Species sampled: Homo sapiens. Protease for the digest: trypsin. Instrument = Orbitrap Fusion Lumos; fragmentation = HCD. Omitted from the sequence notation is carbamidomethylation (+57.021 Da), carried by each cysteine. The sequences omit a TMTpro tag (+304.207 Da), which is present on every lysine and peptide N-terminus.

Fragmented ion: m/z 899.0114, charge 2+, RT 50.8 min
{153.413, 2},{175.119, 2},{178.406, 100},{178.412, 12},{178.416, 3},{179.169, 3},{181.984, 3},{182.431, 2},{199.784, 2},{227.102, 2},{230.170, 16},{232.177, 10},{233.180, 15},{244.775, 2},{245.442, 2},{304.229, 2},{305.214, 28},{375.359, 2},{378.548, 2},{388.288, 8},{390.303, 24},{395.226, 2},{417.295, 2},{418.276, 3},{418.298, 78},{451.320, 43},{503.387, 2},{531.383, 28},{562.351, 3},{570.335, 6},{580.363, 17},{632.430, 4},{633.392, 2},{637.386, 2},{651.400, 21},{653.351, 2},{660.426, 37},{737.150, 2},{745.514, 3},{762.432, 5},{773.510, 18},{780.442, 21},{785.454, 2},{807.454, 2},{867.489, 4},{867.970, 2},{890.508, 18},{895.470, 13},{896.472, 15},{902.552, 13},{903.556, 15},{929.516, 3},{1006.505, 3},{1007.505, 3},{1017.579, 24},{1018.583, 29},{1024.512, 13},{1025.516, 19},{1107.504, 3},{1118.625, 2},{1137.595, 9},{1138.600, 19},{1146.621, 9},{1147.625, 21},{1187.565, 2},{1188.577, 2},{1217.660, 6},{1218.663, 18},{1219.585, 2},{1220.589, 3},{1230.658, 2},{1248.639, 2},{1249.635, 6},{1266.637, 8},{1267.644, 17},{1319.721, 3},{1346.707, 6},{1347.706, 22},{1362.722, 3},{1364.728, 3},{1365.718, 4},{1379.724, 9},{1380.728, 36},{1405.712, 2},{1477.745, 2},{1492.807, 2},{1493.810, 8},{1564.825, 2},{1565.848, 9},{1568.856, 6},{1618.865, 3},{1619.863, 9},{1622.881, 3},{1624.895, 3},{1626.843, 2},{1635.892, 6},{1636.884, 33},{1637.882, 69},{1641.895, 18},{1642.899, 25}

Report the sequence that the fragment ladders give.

The precursor sits at m/z 899.0114 with charge 2+, so the neutral mass is 1796.008 Da.

y ladder, read from the C-terminal end, beginning with water plus a proton (19.018):
y1 451.320: +432.302 = K(+304.21)
y2 580.363: +129.043 = E
y3 651.400: +71.037 = A
y4 780.442: +129.042 = E
y5 895.470: +115.028 = D
y6 1024.512: +129.042 = E
y7 1137.595: +113.083 = L/I
y8 1266.637: +129.042 = E
y9 1379.724: +113.087 = L/I
Between the last y ion and the whole peptide (MH+): 417.29 = L/I with the terminal +304.21

Take a proton (1.007) as the start and read the b series from the N-terminus:
b1 418.298: +417.291 = L/I with the terminal +304.21
b2 531.383: +113.085 = L/I
b3 660.426: +129.043 = E
b4 773.510: +113.084 = L/I
b5 902.552: +129.042 = E
b6 1017.579: +115.027 = D
b7 1146.621: +129.042 = E
b8 1217.660: +71.039 = A
b9 1346.707: +129.047 = E
Gap between the last b ion and the whole peptide (MH+, less water): 432.30 = K(+304.21)

The sequence assigned to this spectrum is IIEIEDEAEK, and its computed mass is 1796.006 Da. These steps cannot tell L from I.

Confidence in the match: very strong
Assignments: whole tag 305.214 | a1 390.303 | b1 418.298 | y1 451.320 | a2 503.387 | b2 531.383 | y2-H2O 562.351 | y2 580.363 | a3 632.430 | y3-H2O 633.392 | y3 651.400 | b3 660.426 | a4 745.514 | y4-H2O 762.432 | b4 773.510 | y4 780.442 | y5 895.470 | y5 iso1 896.472 | b5 902.552 | y6-H2O 1006.505 | y6-H2O iso1 1007.505 | b6 1017.579 | b6 iso1 1018.583 | y6 1024.512 | a7 1118.625 | y7 1137.595 | b7 1146.621 | b8 1217.660 | y8-H2O 1248.639 | y8 1266.637 | b9 1346.707 | y9 1379.724